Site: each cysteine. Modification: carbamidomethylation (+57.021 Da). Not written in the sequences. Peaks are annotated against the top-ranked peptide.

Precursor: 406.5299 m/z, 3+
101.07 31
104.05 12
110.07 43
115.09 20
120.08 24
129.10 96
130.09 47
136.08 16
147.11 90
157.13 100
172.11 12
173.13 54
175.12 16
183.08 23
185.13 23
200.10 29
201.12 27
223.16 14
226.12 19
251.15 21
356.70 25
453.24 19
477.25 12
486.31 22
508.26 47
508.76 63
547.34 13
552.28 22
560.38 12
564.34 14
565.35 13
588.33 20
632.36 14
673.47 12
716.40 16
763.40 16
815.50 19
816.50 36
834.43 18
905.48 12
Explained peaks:
147.11 → y1
477.25 → y4
129.10 → y1-H2O
130.09 → y1-NH3
110.07 → imm H
120.08 → imm F
Leading candidate: NLHDFNCGLK, probability 60%
Measured neutral mass: 1216.568 Da
Likely also present: ALQAAMDKIEK (3+), giving b2 185.13, y5 632.36, y6 763.40, y7 834.43, y8 905.48

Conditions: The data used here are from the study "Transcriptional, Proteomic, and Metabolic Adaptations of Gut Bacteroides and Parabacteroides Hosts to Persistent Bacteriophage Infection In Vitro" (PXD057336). Proteolysis: trypsin. Run on Orbitrap Exploris 480, fragmented with HCD.